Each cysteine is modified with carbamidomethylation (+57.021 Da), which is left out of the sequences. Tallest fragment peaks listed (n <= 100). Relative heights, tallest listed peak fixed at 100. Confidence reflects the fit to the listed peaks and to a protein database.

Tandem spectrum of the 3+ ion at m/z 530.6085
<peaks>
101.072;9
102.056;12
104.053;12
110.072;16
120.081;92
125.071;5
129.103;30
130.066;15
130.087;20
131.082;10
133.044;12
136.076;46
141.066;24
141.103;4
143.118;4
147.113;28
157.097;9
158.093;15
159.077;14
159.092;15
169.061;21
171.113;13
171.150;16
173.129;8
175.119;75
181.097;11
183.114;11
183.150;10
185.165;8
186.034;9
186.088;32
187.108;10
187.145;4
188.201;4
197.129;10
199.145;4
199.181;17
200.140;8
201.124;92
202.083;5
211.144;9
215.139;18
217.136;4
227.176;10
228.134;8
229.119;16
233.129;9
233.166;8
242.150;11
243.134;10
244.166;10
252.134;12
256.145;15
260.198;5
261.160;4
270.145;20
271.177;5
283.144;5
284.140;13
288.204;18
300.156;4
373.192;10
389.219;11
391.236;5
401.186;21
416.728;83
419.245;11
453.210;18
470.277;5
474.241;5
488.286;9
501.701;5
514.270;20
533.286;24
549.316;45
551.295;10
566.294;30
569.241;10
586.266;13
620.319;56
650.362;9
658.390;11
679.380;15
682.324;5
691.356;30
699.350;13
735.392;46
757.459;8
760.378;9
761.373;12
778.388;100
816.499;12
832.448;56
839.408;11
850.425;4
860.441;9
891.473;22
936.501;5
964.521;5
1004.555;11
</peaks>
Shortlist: {"ANPTAMLLSASNMLR": "99%"}
PTMs: none
Molecular formula: C66H116N20O21S2
Mass error: -1.8 ppm
Share of listed intensity explained: 32%
Peak assignments:
- y1 +R, 175.12
- y2 +L, 288.20
- y3 +M, 419.25
- y4 +N, 533.29
- y5 +S, 620.32
- y6 +A, 691.36
- y7 +S, 778.39
- y8 +L, 891.47
- y9 +L, 1004.56
- b2 +AN, 186.09
- b6, 586.27
- b7 +L, 699.35
- y2-NH3, 271.18
- y7-H2O, 760.38
- b2-NH3, 169.06
- b6-NH3, 569.24
- b7-NH3, 682.32
- a2, 158.09
- internal-PTA-H2O, 252.13
- internal-PTA, 270.15
- internal-PTAM, 401.19
- internal-PTAML, 514.27
- imm M, 104.05

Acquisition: Sample: Homo sapiens. MS/MS fragmentation: HCD.